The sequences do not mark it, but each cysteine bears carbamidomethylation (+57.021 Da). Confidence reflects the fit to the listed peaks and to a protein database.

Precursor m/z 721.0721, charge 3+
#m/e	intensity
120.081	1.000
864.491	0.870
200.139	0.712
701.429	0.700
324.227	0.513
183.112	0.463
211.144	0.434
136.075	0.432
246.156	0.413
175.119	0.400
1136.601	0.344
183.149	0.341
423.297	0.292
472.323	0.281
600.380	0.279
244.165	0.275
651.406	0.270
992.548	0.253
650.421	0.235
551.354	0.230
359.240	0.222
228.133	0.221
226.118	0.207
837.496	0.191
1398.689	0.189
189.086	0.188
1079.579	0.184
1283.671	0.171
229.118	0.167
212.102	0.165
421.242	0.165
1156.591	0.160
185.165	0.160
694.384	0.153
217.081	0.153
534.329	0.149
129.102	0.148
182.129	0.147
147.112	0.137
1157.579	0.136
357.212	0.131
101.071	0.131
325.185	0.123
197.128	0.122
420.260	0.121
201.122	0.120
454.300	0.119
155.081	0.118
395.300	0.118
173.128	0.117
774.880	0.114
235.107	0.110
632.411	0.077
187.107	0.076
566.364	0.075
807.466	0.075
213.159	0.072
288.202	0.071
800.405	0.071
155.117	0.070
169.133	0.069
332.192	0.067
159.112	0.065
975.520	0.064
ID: QVPILVLDFGSQYTQLIAR (prob. 0.99)
Chemical formula: C100H161N25O28
Monoisotopic mass: 2160.1943 Da
Precursor mass error: +0.1 ppm
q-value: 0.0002
Precursor neutral mass: 2160.194 Da
Peak identities: 120.081 is imm(F) | 864.491 is y7 | 200.139 is a2 | 701.429 is y6 | 324.227 is int PIL | 211.144 is int PI | 136.075 is imm(Y) | 246.156 is y2 | 175.119 is y1 | 1136.601 is y10 | 183.149 is int PI-CO | 423.297 is int VPIL | 472.323 is y4 | 600.380 is y5 | 651.406 is int PILVLD | 992.548 is y8 | 650.421 is b6 | 551.354 is b5 | 359.240 is y3 | 228.133 is b2 | 1398.689 is y12 | 1079.579 is y9 | 1283.671 is y11 | 229.118 is int LD | 421.242 is b4-NH3 | 185.165 is int LV-CO | 534.329 is b5-NH3 | 101.071 is a1 | 325.185 is b3 | 197.128 is int VP | 420.260 is b4-H2O | 201.122 is int LD-CO | 632.411 is b6-H2O | 213.159 is int LV | 169.133 is int VP-CO | 975.520 is y8-NH3

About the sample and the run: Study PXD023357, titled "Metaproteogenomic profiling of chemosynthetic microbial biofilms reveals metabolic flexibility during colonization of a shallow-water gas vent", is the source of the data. Sample conditions: organism: microbial mat metagenome (Epsilon- and Gammaproteobacteria); material: filamentous microbial biofilm; setting: shallow-water marine gas vent, about 3 m depth; extract: total protein, Laemmli buffer and urea, in-gel trypsin digest; method: label-free nanoLC-MS/MS, C18, Q Exactive HF, data-dependent acquisition. Enzyme used for proteolysis: trypsin.